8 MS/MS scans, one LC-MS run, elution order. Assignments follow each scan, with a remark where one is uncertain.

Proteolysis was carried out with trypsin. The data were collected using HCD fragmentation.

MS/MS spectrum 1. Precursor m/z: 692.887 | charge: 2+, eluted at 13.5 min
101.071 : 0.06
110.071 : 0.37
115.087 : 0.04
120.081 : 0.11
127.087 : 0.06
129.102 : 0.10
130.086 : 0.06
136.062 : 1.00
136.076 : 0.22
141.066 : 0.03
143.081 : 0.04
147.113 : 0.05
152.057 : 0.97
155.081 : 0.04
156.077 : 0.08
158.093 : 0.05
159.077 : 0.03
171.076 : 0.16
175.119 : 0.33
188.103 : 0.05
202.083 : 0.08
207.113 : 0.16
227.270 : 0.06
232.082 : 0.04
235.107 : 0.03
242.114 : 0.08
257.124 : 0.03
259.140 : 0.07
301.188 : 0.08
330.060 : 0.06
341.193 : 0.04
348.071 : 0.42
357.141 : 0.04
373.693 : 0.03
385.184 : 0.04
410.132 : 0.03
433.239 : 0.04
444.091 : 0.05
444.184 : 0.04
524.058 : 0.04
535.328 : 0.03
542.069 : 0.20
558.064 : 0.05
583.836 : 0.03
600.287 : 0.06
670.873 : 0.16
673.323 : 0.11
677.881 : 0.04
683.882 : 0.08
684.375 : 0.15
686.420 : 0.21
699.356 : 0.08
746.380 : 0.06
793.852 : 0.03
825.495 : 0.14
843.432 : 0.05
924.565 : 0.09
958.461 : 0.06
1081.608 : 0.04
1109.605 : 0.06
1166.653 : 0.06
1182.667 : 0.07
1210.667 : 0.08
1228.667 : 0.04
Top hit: SNNQVRPVTLTR [0.99]
Chemical formula: C57H101N21O19 | Intensity explained: 21%
Labelled peaks:
101.071 : 0.06 "immonium Q"
110.071 : 0.37 "none"
115.087 : 0.04 "none"
120.081 : 0.11 "none"
127.087 : 0.06 "none"
129.102 : 0.10 "none"
130.086 : 0.06 "none"
136.062 : 1.00 "none"
136.076 : 0.22 "none"
141.066 : 0.03 "none"
143.081 : 0.04 "none"
147.113 : 0.05 "none"
152.057 : 0.97 "none"
155.081 : 0.04 "none"
156.077 : 0.08 "none"
158.093 : 0.05 "y1-NH3"
159.077 : 0.03 "none"
171.076 : 0.16 "none"
175.119 : 0.33 "y1"
188.103 : 0.05 "none"
202.083 : 0.08 "b2"
207.113 : 0.16 "none"
227.270 : 0.06 "none"
232.082 : 0.04 "none"
235.107 : 0.03 "none"
242.114 : 0.08 "none"
257.124 : 0.03 "none"
259.140 : 0.07 "y2-NH3"
301.188 : 0.08 "none"
330.060 : 0.06 "none"
341.193 : 0.04 "none"
348.071 : 0.42 "none"
357.141 : 0.04 "none"
373.693 : 0.03 "none"
385.184 : 0.04 "none"
410.132 : 0.03 "none"
433.239 : 0.04 "none"
444.091 : 0.05 "none"
444.184 : 0.04 "b4"
524.058 : 0.04 "none"
535.328 : 0.03 "y9 2+"
542.069 : 0.20 "none"
558.064 : 0.05 "none"
583.836 : 0.03 "y10-NH3 2+"
600.287 : 0.06 "none"
670.873 : 0.16 "none"
673.323 : 0.11 "none"
677.881 : 0.04 "none"
683.882 : 0.08 "prec-H2O 2+"
684.375 : 0.15 "prec-NH3 2+"
686.420 : 0.21 "y6"
699.356 : 0.08 "b6"
746.380 : 0.06 "none"
793.852 : 0.03 "none"
825.495 : 0.14 "y7-NH3"
843.432 : 0.05 "none"
924.565 : 0.09 "y8-NH3"
958.461 : 0.06 "none"
1081.608 : 0.04 "a10"
1109.605 : 0.06 "b10"
1166.653 : 0.06 "none"
1182.667 : 0.07 "none"
1210.667 : 0.08 "none"
1228.667 : 0.04 "none"

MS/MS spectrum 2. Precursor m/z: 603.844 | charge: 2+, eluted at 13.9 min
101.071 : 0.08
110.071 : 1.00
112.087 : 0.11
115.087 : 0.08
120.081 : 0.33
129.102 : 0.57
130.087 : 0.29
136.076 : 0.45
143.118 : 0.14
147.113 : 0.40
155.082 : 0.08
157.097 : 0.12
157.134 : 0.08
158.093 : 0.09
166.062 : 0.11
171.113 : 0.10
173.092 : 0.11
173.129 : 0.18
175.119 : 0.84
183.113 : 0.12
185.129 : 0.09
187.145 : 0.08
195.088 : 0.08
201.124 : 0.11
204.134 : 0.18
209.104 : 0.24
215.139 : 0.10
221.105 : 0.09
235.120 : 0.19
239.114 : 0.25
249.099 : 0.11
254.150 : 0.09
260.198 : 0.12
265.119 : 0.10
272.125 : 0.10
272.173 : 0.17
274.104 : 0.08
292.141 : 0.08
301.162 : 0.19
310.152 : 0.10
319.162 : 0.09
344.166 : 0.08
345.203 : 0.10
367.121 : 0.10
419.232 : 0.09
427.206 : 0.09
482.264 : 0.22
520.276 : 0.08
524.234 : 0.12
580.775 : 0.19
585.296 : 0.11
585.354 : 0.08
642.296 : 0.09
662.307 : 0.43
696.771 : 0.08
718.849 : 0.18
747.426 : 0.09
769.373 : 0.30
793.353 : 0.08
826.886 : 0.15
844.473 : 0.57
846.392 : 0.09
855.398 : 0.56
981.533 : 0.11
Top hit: KPHPGMLLSAR [0.45]; KPHPGMLISAR [0.45]
These differ only by I and L, which have the same mass.
Labelled peaks for the first candidate:
101.071 : 0.08 "none"
110.071 : 1.00 "immonium H"
112.087 : 0.11 "immonium R-NH3"
115.087 : 0.08 "none"
120.081 : 0.33 "none"
129.102 : 0.57 "none"
130.087 : 0.29 "none"
136.076 : 0.45 "none"
143.118 : 0.14 "none"
147.113 : 0.40 "none"
155.082 : 0.08 "none"
157.097 : 0.12 "none"
157.134 : 0.08 "none"
158.093 : 0.09 "y1-NH3"
166.062 : 0.11 "none"
171.113 : 0.10 "none"
173.092 : 0.11 "none"
173.129 : 0.18 "none"
175.119 : 0.84 "y1"
183.113 : 0.12 "none"
185.129 : 0.09 "none"
187.145 : 0.08 "none"
195.088 : 0.08 "none"
201.124 : 0.11 "none"
204.134 : 0.18 "none"
209.104 : 0.24 "none"
215.139 : 0.10 "none"
221.105 : 0.09 "none"
235.120 : 0.19 "none"
239.114 : 0.25 "none"
249.099 : 0.11 "none"
254.150 : 0.09 "none"
260.198 : 0.12 "none"
265.119 : 0.10 "none"
272.125 : 0.10 "none"
272.173 : 0.17 "none"
274.104 : 0.08 "none"
292.141 : 0.08 "internal HPG"
301.162 : 0.19 "none"
310.152 : 0.10 "none"
319.162 : 0.09 "none"
344.166 : 0.08 "none"
345.203 : 0.10 "b3-H2O"
367.121 : 0.10 "none"
419.232 : 0.09 "none"
427.206 : 0.09 "none"
482.264 : 0.22 "y9-H2O 2+"
520.276 : 0.08 "none"
524.234 : 0.12 "none"
580.775 : 0.19 "none"
585.296 : 0.11 "none"
585.354 : 0.08 "none"
642.296 : 0.09 "none"
662.307 : 0.43 "none"
696.771 : 0.08 "none"
718.849 : 0.18 "none"
747.426 : 0.09 "y7"
769.373 : 0.30 "none"
793.353 : 0.08 "none"
826.886 : 0.15 "none"
844.473 : 0.57 "y8"
846.392 : 0.09 "none"
855.398 : 0.56 "none"
981.533 : 0.11 "y9"

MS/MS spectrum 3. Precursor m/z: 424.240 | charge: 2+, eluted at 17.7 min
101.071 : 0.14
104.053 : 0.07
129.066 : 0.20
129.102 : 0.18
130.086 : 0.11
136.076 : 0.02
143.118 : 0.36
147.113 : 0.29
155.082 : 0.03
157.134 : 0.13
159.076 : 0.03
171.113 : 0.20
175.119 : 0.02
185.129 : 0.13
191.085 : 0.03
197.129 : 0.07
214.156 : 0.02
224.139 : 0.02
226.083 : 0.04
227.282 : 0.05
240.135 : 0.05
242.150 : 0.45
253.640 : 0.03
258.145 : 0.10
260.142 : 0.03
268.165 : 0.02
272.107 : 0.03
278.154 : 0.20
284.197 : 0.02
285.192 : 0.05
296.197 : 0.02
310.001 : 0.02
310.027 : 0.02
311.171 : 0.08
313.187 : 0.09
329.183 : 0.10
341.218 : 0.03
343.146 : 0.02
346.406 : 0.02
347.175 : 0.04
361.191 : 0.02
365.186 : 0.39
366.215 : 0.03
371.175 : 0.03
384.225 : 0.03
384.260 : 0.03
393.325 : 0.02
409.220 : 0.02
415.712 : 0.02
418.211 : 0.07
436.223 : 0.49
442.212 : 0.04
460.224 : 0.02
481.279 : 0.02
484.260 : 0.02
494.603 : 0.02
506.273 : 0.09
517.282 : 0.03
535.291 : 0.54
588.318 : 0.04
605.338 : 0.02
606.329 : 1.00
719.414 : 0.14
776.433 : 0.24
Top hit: AGLAVASMK [0.99]
Chemical formula: C36H66N10O11S | Intensity explained: 86%
Labelled peaks:
101.071 : 0.14 "a2"
104.053 : 0.07 "immonium M"
129.066 : 0.20 "b2"
129.102 : 0.18 "y1-H2O"
130.086 : 0.11 "y1-NH3"
136.076 : 0.02 "none"
143.118 : 0.36 "internal GL-CO"
147.113 : 0.29 "y1"
155.082 : 0.03 "none"
157.134 : 0.13 "internal LA-CO"
159.076 : 0.03 "internal AS"
171.113 : 0.20 "internal GL"
175.119 : 0.02 "none"
185.129 : 0.13 "internal LA"
191.085 : 0.03 "none"
197.129 : 0.07 "none"
214.156 : 0.02 "a3"
224.139 : 0.02 "b3-H2O"
226.083 : 0.04 "none"
227.282 : 0.05 "none"
240.135 : 0.05 "internal VAS-H2O"
242.150 : 0.45 "b3"
253.640 : 0.03 "none"
258.145 : 0.10 "internal VAS"
260.142 : 0.03 "y2-H2O"
268.165 : 0.02 "none"
272.107 : 0.03 "none"
278.154 : 0.20 "y2"
284.197 : 0.02 "internal LAV"
285.192 : 0.05 "a4"
296.197 : 0.02 "none"
310.001 : 0.02 "none"
310.027 : 0.02 "none"
311.171 : 0.08 "none"
313.187 : 0.09 "b4"
329.183 : 0.10 "internal AVAS"
341.218 : 0.03 "internal GLAV"
343.146 : 0.02 "none"
346.406 : 0.02 "none"
347.175 : 0.04 "y3-H2O"
361.191 : 0.02 "none"
365.186 : 0.39 "y3"
366.215 : 0.03 "none"
371.175 : 0.03 "none"
384.225 : 0.03 "none"
384.260 : 0.03 "none"
393.325 : 0.02 "none"
409.220 : 0.02 "none"
415.712 : 0.02 "none"
418.211 : 0.07 "y4-H2O"
436.223 : 0.49 "y4"
442.212 : 0.04 "none"
460.224 : 0.02 "none"
481.279 : 0.02 "none"
484.260 : 0.02 "none"
494.603 : 0.02 "none"
506.273 : 0.09 "none"
517.282 : 0.03 "y5-H2O"
535.291 : 0.54 "y5"
588.318 : 0.04 "y6-H2O"
605.338 : 0.02 "none"
606.329 : 1.00 "y6"
719.414 : 0.14 "y7"
776.433 : 0.24 "y8"

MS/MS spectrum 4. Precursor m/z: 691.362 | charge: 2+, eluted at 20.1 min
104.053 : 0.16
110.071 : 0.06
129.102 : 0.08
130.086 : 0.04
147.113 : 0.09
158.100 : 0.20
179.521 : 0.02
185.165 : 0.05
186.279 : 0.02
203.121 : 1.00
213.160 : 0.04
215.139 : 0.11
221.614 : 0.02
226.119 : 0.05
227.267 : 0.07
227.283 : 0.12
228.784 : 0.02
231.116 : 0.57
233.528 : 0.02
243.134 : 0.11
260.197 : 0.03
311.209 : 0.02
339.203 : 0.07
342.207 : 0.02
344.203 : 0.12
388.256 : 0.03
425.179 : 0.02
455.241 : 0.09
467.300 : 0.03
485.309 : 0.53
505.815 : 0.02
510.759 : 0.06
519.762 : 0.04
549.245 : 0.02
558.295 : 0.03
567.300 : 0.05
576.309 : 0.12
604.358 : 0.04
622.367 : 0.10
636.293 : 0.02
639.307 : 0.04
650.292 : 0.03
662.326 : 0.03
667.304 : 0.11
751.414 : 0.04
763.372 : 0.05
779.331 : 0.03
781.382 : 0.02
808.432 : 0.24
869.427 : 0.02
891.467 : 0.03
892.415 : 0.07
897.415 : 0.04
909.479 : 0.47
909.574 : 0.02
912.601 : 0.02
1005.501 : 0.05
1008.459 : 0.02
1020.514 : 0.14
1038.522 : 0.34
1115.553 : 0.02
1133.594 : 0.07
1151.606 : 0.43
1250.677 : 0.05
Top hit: MVLETGEHPGALK [0.99]
Chemical formula: C60H100N16O19S | Intensity explained: 82%
Labelled peaks:
104.053 : 0.16 "immonium M"
110.071 : 0.06 "immonium H"
129.102 : 0.08 "y1-H2O"
130.086 : 0.04 "y1-NH3"
147.113 : 0.09 "y1"
158.100 : 0.20 "none"
179.521 : 0.02 "none"
185.165 : 0.05 "internal VL-CO"
186.279 : 0.02 "none"
203.121 : 1.00 "a2"
213.160 : 0.04 "internal VL"
215.139 : 0.11 "internal LE-CO"
221.614 : 0.02 "none"
226.119 : 0.05 "internal PGA"
227.267 : 0.07 "none"
227.283 : 0.12 "none"
228.784 : 0.02 "none"
231.116 : 0.57 "b2"
233.528 : 0.02 "none"
243.134 : 0.11 "internal LE"
260.197 : 0.03 "y2"
311.209 : 0.02 "none"
339.203 : 0.07 "internal PGAL"
342.207 : 0.02 "none"
344.203 : 0.12 "b3"
388.256 : 0.03 "y4"
425.179 : 0.02 "internal TGEH"
455.241 : 0.09 "y9 2+"
467.300 : 0.03 "none"
485.309 : 0.53 "y5"
505.815 : 0.02 "none"
510.759 : 0.06 "y10-H2O 2+"
519.762 : 0.04 "y10 2+"
549.245 : 0.02 "none"
558.295 : 0.03 "none"
567.300 : 0.05 "y11-H2O 2+"
576.309 : 0.12 "y11 2+"
604.358 : 0.04 "none"
622.367 : 0.10 "y6"
636.293 : 0.02 "none"
639.307 : 0.04 "none"
650.292 : 0.03 "none"
662.326 : 0.03 "none"
667.304 : 0.11 "none"
751.414 : 0.04 "y7"
763.372 : 0.05 "none"
779.331 : 0.03 "none"
781.382 : 0.02 "none"
808.432 : 0.24 "y8"
869.427 : 0.02 "none"
891.467 : 0.03 "y9-H2O"
892.415 : 0.07 "none"
897.415 : 0.04 "b8"
909.479 : 0.47 "y9"
909.574 : 0.02 "none"
912.601 : 0.02 "none"
1005.501 : 0.05 "none"
1008.459 : 0.02 "none"
1020.514 : 0.14 "y10-H2O"
1038.522 : 0.34 "y10"
1115.553 : 0.02 "none"
1133.594 : 0.07 "y11-H2O"
1151.606 : 0.43 "y11"
1250.677 : 0.05 "y12"

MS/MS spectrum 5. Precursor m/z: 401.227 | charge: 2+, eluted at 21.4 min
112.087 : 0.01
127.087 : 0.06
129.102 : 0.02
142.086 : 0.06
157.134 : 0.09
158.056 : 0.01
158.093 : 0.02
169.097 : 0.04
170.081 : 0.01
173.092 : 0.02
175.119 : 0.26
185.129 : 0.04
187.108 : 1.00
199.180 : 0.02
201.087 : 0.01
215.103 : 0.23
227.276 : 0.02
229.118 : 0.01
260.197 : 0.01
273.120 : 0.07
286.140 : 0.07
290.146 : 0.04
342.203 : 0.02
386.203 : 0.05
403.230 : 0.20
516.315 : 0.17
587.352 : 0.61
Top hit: DVAIIDR [0.99]
Chemical formula: C34H60N10O12 | Intensity explained: 91%
Labelled peaks:
112.087 : 0.01 "immonium R-NH3"
127.087 : 0.06 "none"
129.102 : 0.02 "none"
142.086 : 0.06 "none"
157.134 : 0.09 "internal AI-CO"
158.056 : 0.01 "none"
158.093 : 0.02 "y1-NH3"
169.097 : 0.04 "none"
170.081 : 0.01 "none"
173.092 : 0.02 "none"
175.119 : 0.26 "y1"
185.129 : 0.04 "internal AI"
187.108 : 1.00 "a2"
199.180 : 0.02 "none"
201.087 : 0.01 "none"
215.103 : 0.23 "b2"
227.276 : 0.02 "none"
229.118 : 0.01 "internal ID"
260.197 : 0.01 "none"
273.120 : 0.07 "y2-NH3"
286.140 : 0.07 "b3"
290.146 : 0.04 "y2"
342.203 : 0.02 "internal IID"
386.203 : 0.05 "y3-NH3"
403.230 : 0.20 "y3"
516.315 : 0.17 "y4"
587.352 : 0.61 "y5"

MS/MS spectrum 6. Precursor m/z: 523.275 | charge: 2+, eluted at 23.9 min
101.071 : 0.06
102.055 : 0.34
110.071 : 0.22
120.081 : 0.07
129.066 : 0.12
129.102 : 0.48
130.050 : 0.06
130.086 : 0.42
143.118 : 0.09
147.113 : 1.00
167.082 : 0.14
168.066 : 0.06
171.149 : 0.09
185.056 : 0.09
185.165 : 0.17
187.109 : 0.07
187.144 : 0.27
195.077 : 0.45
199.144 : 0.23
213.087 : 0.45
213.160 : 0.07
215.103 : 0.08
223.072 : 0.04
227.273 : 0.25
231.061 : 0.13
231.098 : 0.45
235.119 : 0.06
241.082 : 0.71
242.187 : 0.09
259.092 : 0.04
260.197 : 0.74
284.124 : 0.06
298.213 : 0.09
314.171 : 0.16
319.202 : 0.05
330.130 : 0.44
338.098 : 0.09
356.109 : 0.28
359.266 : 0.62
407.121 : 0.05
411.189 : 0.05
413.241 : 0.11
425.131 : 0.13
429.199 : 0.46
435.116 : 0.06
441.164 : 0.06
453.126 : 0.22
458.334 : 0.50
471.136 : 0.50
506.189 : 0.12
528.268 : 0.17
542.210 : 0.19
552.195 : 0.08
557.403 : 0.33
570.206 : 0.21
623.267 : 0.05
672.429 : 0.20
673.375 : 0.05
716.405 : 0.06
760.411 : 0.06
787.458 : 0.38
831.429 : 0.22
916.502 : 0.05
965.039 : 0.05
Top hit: EEDDVVVIK [0.99]
Chemical formula: C45H76N10O18 | Intensity explained: 69%
Labelled peaks:
101.071 : 0.06 "none"
102.055 : 0.34 "a1"
110.071 : 0.22 "none"
120.081 : 0.07 "none"
129.066 : 0.12 "none"
129.102 : 0.48 "y1-H2O"
130.050 : 0.06 "none"
130.086 : 0.42 "y1-NH3"
143.118 : 0.09 "none"
147.113 : 1.00 "y1"
167.082 : 0.14 "none"
168.066 : 0.06 "none"
171.149 : 0.09 "internal VV-CO"
185.056 : 0.09 "none"
185.165 : 0.17 "internal VI-CO"
187.109 : 0.07 "internal DV-CO"
187.144 : 0.27 "none"
195.077 : 0.45 "none"
199.144 : 0.23 "internal VV"
213.087 : 0.45 "none"
213.160 : 0.07 "internal VI"
215.103 : 0.08 "internal DV"
223.072 : 0.04 "none"
227.273 : 0.25 "none"
231.061 : 0.13 "internal DD"
231.098 : 0.45 "a2"
235.119 : 0.06 "none"
241.082 : 0.71 "b2-H2O"
242.187 : 0.09 "y2-H2O"
259.092 : 0.04 "b2"
260.197 : 0.74 "y2"
284.124 : 0.06 "none"
298.213 : 0.09 "internal VVV"
314.171 : 0.16 "internal DVV"
319.202 : 0.05 "none"
330.130 : 0.44 "internal DDV"
338.098 : 0.09 "none"
356.109 : 0.28 "b3-H2O"
359.266 : 0.62 "y3"
407.121 : 0.05 "none"
411.189 : 0.05 "none"
413.241 : 0.11 "internal DVVV"
425.131 : 0.13 "none"
429.199 : 0.46 "internal DDVV"
435.116 : 0.06 "none"
441.164 : 0.06 "none"
453.126 : 0.22 "none"
458.334 : 0.50 "y4"
471.136 : 0.50 "b4-H2O"
506.189 : 0.12 "none"
528.268 : 0.17 "none"
542.210 : 0.19 "none"
552.195 : 0.08 "none"
557.403 : 0.33 "y5"
570.206 : 0.21 "b5-H2O"
623.267 : 0.05 "none"
672.429 : 0.20 "y6"
673.375 : 0.05 "none"
716.405 : 0.06 "none"
760.411 : 0.06 "none"
787.458 : 0.38 "y7"
831.429 : 0.22 "none"
916.502 : 0.05 "y8"
965.039 : 0.05 "none"

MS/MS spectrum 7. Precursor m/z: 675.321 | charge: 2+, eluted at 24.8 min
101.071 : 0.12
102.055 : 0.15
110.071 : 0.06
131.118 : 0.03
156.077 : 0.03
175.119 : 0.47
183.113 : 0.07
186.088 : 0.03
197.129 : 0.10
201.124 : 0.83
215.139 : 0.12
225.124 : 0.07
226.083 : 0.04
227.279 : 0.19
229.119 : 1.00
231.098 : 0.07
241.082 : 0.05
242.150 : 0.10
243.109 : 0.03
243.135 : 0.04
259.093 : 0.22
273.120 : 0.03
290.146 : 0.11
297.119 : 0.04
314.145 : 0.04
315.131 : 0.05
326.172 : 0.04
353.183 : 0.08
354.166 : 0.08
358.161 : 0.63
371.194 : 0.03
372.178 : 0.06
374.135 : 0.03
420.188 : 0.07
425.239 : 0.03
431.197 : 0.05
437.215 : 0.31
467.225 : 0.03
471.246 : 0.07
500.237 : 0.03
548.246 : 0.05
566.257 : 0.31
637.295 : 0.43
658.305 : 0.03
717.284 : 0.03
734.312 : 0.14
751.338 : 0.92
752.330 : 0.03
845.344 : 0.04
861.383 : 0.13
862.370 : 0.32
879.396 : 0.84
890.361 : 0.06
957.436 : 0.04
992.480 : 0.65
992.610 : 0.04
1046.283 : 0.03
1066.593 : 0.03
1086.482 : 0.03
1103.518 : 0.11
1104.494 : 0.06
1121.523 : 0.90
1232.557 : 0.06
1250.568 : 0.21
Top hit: VEELQNAEFDR [0.99]
Chemical formula: C57H88N16O22 | Intensity explained: 91%
Labelled peaks:
101.071 : 0.12 "immonium Q"
102.055 : 0.15 "immonium E"
110.071 : 0.06 "none"
131.118 : 0.03 "none"
156.077 : 0.03 "none"
175.119 : 0.47 "y1"
183.113 : 0.07 "none"
186.088 : 0.03 "internal NA"
197.129 : 0.10 "none"
201.124 : 0.83 "a2"
215.139 : 0.12 "internal EL-CO"
225.124 : 0.07 "internal EL-H2O"
226.083 : 0.04 "none"
227.279 : 0.19 "none"
229.119 : 1.00 "b2"
231.098 : 0.07 "internal EE-CO"
241.082 : 0.05 "internal EE-H2O"
242.150 : 0.10 "internal LQ"
243.109 : 0.03 "internal QN"
243.135 : 0.04 "internal EL"
259.093 : 0.22 "internal EE"
273.120 : 0.03 "y2-NH3"
290.146 : 0.11 "y2"
297.119 : 0.04 "internal NAE-H2O"
314.145 : 0.04 "internal QNA"
315.131 : 0.05 "internal NAE"
326.172 : 0.04 "none"
353.183 : 0.08 "internal ELQ-H2O"
354.166 : 0.08 "internal EEL-H2O"
358.161 : 0.63 "b3"
371.194 : 0.03 "internal ELQ"
372.178 : 0.06 "internal EEL"
374.135 : 0.03 "none"
420.188 : 0.07 "y3-NH3"
425.239 : 0.03 "none"
431.197 : 0.05 "y7-H2O 2+"
437.215 : 0.31 "y3"
467.225 : 0.03 "none"
471.246 : 0.07 "b4"
500.237 : 0.03 "internal EELQ"
548.246 : 0.05 "y4-H2O"
566.257 : 0.31 "y4"
637.295 : 0.43 "y5"
658.305 : 0.03 "none"
717.284 : 0.03 "none"
734.312 : 0.14 "y6-NH3"
751.338 : 0.92 "y6"
752.330 : 0.03 "none"
845.344 : 0.04 "none"
861.383 : 0.13 "y7-H2O"
862.370 : 0.32 "y7-NH3"
879.396 : 0.84 "y7"
890.361 : 0.06 "none"
957.436 : 0.04 "none"
992.480 : 0.65 "y8"
992.610 : 0.04 "none"
1046.283 : 0.03 "none"
1066.593 : 0.03 "none"
1086.482 : 0.03 "none"
1103.518 : 0.11 "y9-H2O"
1104.494 : 0.06 "y9-NH3"
1121.523 : 0.90 "y9"
1232.557 : 0.06 "y10-H2O"
1250.568 : 0.21 "y10"

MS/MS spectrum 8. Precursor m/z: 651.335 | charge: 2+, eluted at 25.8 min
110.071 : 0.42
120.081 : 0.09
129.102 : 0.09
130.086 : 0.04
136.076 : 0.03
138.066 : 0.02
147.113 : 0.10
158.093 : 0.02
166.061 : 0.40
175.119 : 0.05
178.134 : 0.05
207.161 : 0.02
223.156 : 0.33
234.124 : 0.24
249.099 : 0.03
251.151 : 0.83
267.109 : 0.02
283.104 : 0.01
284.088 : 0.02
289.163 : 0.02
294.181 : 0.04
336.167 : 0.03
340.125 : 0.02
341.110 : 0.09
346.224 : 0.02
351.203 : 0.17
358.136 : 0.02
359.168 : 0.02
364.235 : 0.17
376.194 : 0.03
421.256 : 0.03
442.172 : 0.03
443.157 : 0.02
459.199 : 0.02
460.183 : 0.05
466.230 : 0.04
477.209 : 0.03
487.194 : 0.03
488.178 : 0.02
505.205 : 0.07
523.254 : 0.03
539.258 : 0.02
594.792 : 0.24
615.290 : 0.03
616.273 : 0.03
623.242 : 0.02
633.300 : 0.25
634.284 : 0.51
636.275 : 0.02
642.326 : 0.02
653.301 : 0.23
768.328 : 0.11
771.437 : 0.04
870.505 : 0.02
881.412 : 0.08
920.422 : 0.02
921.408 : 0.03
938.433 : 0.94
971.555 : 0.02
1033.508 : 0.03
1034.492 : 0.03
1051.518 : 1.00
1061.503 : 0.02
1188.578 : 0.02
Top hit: IHIGLDNYSGGR [0.99]
Chemical formula: C56H88N18O18 | Intensity explained: 63%
Labelled peaks:
110.071 : 0.42 "immonium H"
120.081 : 0.09 "none"
129.102 : 0.09 "none"
130.086 : 0.04 "none"
136.076 : 0.03 "immonium Y"
138.066 : 0.02 "none"
147.113 : 0.10 "none"
158.093 : 0.02 "y1-NH3"
166.061 : 0.40 "none"
175.119 : 0.05 "y1"
178.134 : 0.05 "none"
207.161 : 0.02 "none"
223.156 : 0.33 "a2"
234.124 : 0.24 "none"
249.099 : 0.03 "none"
251.151 : 0.83 "b2"
267.109 : 0.02 "none"
283.104 : 0.01 "none"
284.088 : 0.02 "none"
289.163 : 0.02 "y3"
294.181 : 0.04 "none"
336.167 : 0.03 "none"
340.125 : 0.02 "none"
341.110 : 0.09 "none"
346.224 : 0.02 "b3-H2O"
351.203 : 0.17 "none"
358.136 : 0.02 "none"
359.168 : 0.02 "y4-NH3"
364.235 : 0.17 "b3"
376.194 : 0.03 "y4"
421.256 : 0.03 "b4"
442.172 : 0.03 "none"
443.157 : 0.02 "none"
459.199 : 0.02 "none"
460.183 : 0.05 "none"
466.230 : 0.04 "none"
477.209 : 0.03 "none"
487.194 : 0.03 "none"
488.178 : 0.02 "none"
505.205 : 0.07 "none"
523.254 : 0.03 "none"
539.258 : 0.02 "y5"
594.792 : 0.24 "y11 2+"
615.290 : 0.03 "none"
616.273 : 0.03 "none"
623.242 : 0.02 "none"
633.300 : 0.25 "none"
634.284 : 0.51 "none"
636.275 : 0.02 "y6-NH3"
642.326 : 0.02 "prec-H2O 2+"
653.301 : 0.23 "y6"
768.328 : 0.11 "y7"
771.437 : 0.04 "none"
870.505 : 0.02 "none"
881.412 : 0.08 "y8"
920.422 : 0.02 "y9-H2O"
921.408 : 0.03 "y9-NH3"
938.433 : 0.94 "y9"
971.555 : 0.02 "none"
1033.508 : 0.03 "y10-H2O"
1034.492 : 0.03 "y10-NH3"
1051.518 : 1.00 "y10"
1061.503 : 0.02 "none"
1188.578 : 0.02 "y11"